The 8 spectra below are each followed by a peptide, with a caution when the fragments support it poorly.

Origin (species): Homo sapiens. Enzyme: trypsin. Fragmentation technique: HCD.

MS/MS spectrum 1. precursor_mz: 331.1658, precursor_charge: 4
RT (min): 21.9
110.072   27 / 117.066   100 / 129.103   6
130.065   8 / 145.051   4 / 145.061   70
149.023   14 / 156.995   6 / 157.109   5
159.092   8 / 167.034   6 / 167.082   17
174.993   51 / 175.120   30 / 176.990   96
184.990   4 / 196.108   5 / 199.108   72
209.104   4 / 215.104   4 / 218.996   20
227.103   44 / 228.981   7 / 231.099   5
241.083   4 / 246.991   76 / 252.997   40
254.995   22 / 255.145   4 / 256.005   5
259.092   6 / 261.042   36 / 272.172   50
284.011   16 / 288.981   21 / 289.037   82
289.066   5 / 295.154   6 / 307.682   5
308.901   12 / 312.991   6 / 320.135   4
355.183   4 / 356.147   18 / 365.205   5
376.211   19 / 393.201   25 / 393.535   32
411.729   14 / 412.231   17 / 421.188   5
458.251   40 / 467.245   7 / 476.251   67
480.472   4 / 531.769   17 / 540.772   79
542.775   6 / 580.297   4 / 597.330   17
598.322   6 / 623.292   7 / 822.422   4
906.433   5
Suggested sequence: GSPEEAHRWPR
Match probability: 0.99
Next best: none in contention
Modifications: none
Chemical formula: C57H84N20O17
Calculated monoisotopic mass: 1320.6323 Da
Order not fixed by the main ion series: G1-S2
Fragment assignments: H immonium (110.072); a2 (117.066); b2 (145.061); y1-H2O (157.109); W immonium (159.092); y1 (175.120); PE-CO internal (199.108); AH internal (209.104); PE internal (227.103); EE-CO internal (231.099); EE-H2O internal (241.083); y2-NH3 (255.145); EE internal (259.092); y2 (272.172); y9(4+) (295.154); y4(2+) (307.682); PEE internal (356.147); AHR internal (365.205); y5(2+) (376.211); y9(3+) (393.201); y9(3+) iso1 (393.535); y6(2+) (411.729); y3 (458.251); y7-H2O(2+) (467.245); y7(2+) (476.251); y8-H2O(2+) (531.769); y8(2+) (540.772); y9-H2O(2+) (580.297); y4-NH3 (597.330)

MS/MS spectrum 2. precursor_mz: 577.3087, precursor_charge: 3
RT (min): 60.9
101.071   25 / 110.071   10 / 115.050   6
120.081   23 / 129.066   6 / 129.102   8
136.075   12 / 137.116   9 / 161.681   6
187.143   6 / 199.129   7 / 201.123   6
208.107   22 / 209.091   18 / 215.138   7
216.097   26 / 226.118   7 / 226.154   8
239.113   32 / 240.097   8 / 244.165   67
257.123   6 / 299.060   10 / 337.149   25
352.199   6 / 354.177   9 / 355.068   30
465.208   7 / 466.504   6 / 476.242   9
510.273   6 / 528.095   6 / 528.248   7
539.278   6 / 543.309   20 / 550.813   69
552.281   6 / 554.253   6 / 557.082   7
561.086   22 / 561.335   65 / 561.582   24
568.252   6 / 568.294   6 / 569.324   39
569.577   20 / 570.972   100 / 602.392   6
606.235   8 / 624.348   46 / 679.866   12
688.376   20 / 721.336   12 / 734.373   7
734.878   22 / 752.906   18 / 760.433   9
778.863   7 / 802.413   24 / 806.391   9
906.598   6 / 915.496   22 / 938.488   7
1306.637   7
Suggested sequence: QPQQFPSRPPPPQPK with an M+1 precursor
Match probability: 0.90
Next best: none in contention
Modifications: none
Chemical formula: C79H121N23O21
Calculated monoisotopic mass: 1727.9107 Da
Order not fixed by the main ion series: Q1-P2, P6-R8, P9-Q13, P14-K15
Fragment assignments: a1 (101.071); F immonium (120.081); y1-H2O (129.102); b2-H2O (208.107); b2-NH3 (209.091); b2 (226.118); y2-H2O (226.154); y2 (244.165); QQ internal (257.123); b3-NH3 (337.149); b3 (354.177); b4-NH3 (465.208); b8-H2O(2+) (476.242); y10(2+) (550.813); precursor-H2O(3+) (570.972); y11(2+) (624.348); y12-NH3(2+) (679.866); y12(2+) (688.376); b13-H2O(2+) (734.373); b13-H2O(2+) iso1 (734.878); y7 (760.433)

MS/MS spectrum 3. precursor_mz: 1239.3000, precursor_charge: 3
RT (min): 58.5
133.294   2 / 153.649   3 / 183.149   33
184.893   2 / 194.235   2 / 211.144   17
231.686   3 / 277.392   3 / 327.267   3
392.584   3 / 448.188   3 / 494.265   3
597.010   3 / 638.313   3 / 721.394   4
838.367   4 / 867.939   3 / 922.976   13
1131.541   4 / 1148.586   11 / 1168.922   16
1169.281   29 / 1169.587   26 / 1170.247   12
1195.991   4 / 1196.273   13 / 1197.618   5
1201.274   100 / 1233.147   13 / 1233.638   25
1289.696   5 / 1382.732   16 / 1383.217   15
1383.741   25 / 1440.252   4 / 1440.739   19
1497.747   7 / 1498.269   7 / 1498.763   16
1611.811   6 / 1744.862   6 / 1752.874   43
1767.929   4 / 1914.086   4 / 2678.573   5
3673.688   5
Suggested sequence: LPPGENIDDWIAVHVVDFFNRINLIYGTMAER with an M+1 precursor
Match probability: 0.90
Next best: none in contention
Modifications: none
Chemical formula: C170H256N44O48S
Calculated monoisotopic mass: 3713.8664 Da
Order not fixed by the main ion series: P3-E5, N6-I7, V13-D17, F18-R32
Fragment assignments: a2 (183.149); b2 (211.144); b5 (494.265); b7 (721.394); y15(2+) (922.976); b20-NH3(2+) (1131.541); y30(3+) (1168.922); y20(2+) (1197.618); y31(3+) (1201.274); y21(2+) (1233.147); y21(2+) iso1 (1233.638); y22(2+) (1289.696); y23(2+) (1382.732); y24(2+) (1440.252); y25(2+) (1497.747); y30(2+) (1752.874)

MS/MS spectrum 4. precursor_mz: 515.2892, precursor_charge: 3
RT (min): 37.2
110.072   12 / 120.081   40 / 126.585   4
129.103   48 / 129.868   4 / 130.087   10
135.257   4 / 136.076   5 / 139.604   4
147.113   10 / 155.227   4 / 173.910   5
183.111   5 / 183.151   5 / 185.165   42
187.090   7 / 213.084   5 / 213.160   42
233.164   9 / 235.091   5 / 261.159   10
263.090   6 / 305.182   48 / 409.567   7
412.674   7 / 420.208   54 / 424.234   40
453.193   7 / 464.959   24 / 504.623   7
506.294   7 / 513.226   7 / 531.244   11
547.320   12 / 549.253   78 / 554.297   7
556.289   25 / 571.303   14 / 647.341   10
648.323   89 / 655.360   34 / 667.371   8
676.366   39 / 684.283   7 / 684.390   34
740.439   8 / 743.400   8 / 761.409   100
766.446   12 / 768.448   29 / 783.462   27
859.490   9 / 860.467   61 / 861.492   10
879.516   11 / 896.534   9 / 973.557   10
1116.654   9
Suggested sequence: KTGHFLVLVEN[+0.9840]GTK
Match probability: 0.99
Next best: none in contention
Modifications: deamidation on N11
Chemical formula: C70H114N18O21
Calculated monoisotopic mass: 1542.8406 Da
Order not fixed by the main ion series: K1-H4, G12-T13
Fragment assignments: H immonium (110.072); F immonium (120.081); y1-H2O (129.103); y1-NH3 (130.087); y1 (147.113); LV-CO internal (185.165); LV internal (213.160); FL-CO internal (233.164); FL internal (261.159); y3 (305.182); y4 (420.208); b4 (424.234); y5-H2O (531.244); y5 (549.253); b5 (571.303); y6 (648.323); b6 (684.390); y7-H2O (743.400); y7 (761.409); b7 (783.462); y8 (860.467); b8-NH3 (879.516); b8 (896.534); y9 (973.557)

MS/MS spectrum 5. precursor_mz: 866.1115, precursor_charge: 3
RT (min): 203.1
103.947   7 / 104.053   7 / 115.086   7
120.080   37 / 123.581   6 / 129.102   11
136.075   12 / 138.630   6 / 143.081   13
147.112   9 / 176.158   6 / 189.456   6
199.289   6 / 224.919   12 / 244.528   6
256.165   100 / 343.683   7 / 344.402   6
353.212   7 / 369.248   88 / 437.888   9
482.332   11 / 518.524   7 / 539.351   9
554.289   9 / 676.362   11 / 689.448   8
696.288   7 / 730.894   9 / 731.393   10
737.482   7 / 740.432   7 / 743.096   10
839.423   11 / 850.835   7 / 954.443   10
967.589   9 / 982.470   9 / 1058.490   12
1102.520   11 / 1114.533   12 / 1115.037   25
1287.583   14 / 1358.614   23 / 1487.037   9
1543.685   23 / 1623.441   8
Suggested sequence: [+43.0058]-VLILGSGGLSIGQAGEFDYSGSQAVK
Match probability: 0.99
Next best: none in contention
Modifications: carbamylation on the N-terminus
Chemical formula: C114H182N30O39
Calculated monoisotopic mass: 2595.3180 Da
Order not fixed by the main ion series: S6-G8, L9-I11, G12-Q13, G15-F17, S20-V25
Fragment assignments: a1 (115.086); F immonium (120.080); y1-H2O (129.102); Y immonium (136.075); b1 (143.081); y1 (147.112); b2 (256.165); b3 (369.248); b4 (482.332); b5 (539.351); y7 (676.362); b8 (740.432); y8 (839.423); y9 (954.443); y23(2+) (1114.533); y23(2+) iso1 (1115.037); y12 (1287.583); y13 (1358.614); y15 (1543.685)

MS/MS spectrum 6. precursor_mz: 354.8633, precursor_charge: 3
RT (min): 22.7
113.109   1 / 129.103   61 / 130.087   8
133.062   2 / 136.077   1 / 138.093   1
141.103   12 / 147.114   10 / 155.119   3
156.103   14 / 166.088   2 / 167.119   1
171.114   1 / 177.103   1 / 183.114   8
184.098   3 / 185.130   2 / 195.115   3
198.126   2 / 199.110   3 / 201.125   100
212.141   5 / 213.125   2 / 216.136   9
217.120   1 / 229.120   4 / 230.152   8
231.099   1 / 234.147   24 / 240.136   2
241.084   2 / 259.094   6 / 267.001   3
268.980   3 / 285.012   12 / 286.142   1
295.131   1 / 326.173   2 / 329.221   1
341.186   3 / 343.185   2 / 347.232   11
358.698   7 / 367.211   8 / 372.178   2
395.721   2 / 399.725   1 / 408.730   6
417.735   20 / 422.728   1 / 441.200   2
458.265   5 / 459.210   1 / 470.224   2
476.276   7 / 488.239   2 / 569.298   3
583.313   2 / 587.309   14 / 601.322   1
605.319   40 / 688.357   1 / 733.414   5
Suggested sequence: DITKEEISK
Match probability: 0.99
Next best: none in contention
Modifications: none
Chemical formula: C45H79N11O18
Calculated monoisotopic mass: 1061.5605 Da
Order not fixed by the main ion series: D1-I2
Fragment assignments: y1-H2O (129.103); y1-NH3 (130.087); y1 (147.114); a2 (201.125); TK-H2O internal (212.141); y2-H2O (216.136); y2-NH3 (217.120); b2 (229.120); TK internal (230.152); EE-CO internal (231.099); y2 (234.147); EE-H2O internal (241.084); EE internal (259.094); y3-H2O (329.221); y3 (347.232); y6-NH3(2+) (358.698); y6(2+) (367.211); EEI internal (372.178); y7-H2O(2+) (408.730); y7(2+) (417.735); b4 (458.265); EEIS internal (459.210); y4 (476.276); TKEE internal (488.239); b5-H2O (569.298); b5 (587.309); y5 (605.319); y6 (733.414)

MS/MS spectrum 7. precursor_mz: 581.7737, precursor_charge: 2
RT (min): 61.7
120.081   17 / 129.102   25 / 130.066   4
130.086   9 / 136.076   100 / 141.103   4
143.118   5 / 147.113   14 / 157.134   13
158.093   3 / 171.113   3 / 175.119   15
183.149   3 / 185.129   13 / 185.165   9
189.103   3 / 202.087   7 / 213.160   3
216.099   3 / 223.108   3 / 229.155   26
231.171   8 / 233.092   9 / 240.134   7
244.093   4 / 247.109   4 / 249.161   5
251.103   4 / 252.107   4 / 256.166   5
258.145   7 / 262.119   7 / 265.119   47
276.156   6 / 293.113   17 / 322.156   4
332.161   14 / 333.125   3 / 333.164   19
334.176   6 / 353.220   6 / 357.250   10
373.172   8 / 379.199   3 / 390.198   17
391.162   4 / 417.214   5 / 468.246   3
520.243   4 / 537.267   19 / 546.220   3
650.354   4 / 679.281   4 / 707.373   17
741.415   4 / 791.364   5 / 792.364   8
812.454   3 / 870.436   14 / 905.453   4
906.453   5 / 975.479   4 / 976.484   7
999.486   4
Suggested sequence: YEYGIFNQ[+0.9840]K
Match probability: 0.99
Next best: none in contention
Modifications: deamidation on Q8
Chemical formula: C55H75N11O17
Calculated monoisotopic mass: 1161.5342 Da
Order not fixed by the main ion series: none
Fragment assignments: F immonium (120.081); y1-H2O (129.102); y1-NH3 (130.086); Y immonium (136.076); GI-CO internal (143.118); y1 (147.113); GI internal (171.113); NQ[+0.9840]-CO internal (216.099); NQ[+0.9840] internal (244.093); y2-H2O (258.145); FN internal (262.119); a2 (265.119); y2 (276.156); b2 (293.113); YGI internal (334.176); y3-NH3 (373.172); y3 (390.198); FNQ[+0.9840] internal (391.162); y4-NH3 (520.243); y4 (537.267); y5 (650.354); y6 (707.373); y7 (870.436); y8 (999.486)

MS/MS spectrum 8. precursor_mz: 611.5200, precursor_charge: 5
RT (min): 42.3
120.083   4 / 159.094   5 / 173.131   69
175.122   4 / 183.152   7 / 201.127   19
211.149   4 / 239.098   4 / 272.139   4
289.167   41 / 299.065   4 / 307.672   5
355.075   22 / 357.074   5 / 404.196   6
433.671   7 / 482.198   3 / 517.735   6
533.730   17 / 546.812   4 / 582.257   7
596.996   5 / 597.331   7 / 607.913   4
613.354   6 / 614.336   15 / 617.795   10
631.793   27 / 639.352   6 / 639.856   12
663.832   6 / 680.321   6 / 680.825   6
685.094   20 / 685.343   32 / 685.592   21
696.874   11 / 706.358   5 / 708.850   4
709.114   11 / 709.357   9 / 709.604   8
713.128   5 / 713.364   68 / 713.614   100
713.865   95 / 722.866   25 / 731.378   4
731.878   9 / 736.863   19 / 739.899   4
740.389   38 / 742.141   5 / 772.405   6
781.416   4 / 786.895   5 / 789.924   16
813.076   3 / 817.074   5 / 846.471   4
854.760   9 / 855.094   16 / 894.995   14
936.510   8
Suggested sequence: [+42.0106]-SLLSSAENEPPVPLVSNWRPPQPINNR
Match probability: 0.60
Next best: another sequence or form 0.40
Fragment assignments: W immonium (159.094); y1 (175.122); y2-NH3 (272.139); y2 (289.167); y5 (613.354); y10(2+) (639.352); y12-NH3(2+) (731.378); y12(2+) (739.899)